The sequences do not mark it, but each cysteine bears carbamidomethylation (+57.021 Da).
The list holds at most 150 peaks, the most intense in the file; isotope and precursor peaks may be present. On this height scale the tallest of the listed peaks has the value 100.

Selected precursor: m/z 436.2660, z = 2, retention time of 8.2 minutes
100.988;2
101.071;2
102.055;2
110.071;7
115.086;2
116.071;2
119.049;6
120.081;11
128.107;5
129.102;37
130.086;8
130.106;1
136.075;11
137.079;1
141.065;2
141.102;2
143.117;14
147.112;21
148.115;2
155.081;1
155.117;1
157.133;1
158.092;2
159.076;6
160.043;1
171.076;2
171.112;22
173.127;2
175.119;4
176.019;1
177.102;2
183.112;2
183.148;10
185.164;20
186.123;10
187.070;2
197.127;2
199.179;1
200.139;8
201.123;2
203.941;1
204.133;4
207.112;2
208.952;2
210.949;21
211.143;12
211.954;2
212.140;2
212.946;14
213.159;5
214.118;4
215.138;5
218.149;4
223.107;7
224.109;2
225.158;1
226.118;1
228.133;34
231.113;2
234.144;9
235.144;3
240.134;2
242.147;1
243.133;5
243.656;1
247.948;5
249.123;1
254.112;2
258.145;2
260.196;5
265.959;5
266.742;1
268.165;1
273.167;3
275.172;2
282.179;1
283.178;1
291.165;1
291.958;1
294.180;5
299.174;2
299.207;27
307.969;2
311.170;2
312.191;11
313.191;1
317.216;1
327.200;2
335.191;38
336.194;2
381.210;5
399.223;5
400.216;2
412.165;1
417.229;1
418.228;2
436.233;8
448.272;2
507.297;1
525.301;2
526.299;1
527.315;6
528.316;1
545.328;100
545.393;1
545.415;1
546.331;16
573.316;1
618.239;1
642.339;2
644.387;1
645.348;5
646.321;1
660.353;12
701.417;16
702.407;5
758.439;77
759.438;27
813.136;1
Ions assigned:
147.11 → y1
234.14 → y2
335.19 → y3
448.27 → y4
545.33 → y5
273.17 → y5^2
701.42 → y7
758.44 → y8
171.11 → b2
228.13 → b3
327.20 → b4
129.10 → y1-18
130.09 → y1-17
527.32 → y5-18
143.12 → a2
200.14 → a3
299.21 → a4
183.15 → int PI-28
197.13 → int VP
211.14 → int PI
214.12 → int GGV
215.14 → int IT
294.18 → int PIT-18
311.17 → int GGVP
312.19 → int PIT
399.22 → int PITS
130.11 → y1-18 M+1
148.12 → y1 M+1
313.19 → int PIT M+1
336.19 → y3 M+1
528.32 → y5-18 M+1
546.33 → y5 M+1
759.44 → y8 M+1
Likeliest peptide: IGGVPITSK
How sure: secure, 99%
Alternatives: none close
Modifications: none; Formula: C39H70N10O12; Monoisotopic mass: 870.5175 Da; Intensity explained: 65%; Backbone bonds with an ion: 8 of 8; Taxon: Dictyostelium discoideum

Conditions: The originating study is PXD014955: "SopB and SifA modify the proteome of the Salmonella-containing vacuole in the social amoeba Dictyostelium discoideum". Species listed for the study: Dictyostelium discoideum and Salmonella enterica subsp. enterica serovar Typhimurium str. 14028S. Sample details: fraction: gel slice 3. Proteolytic enzyme: trypsin. Note that the data were acquired on Q Exactive with HCD fragmentation.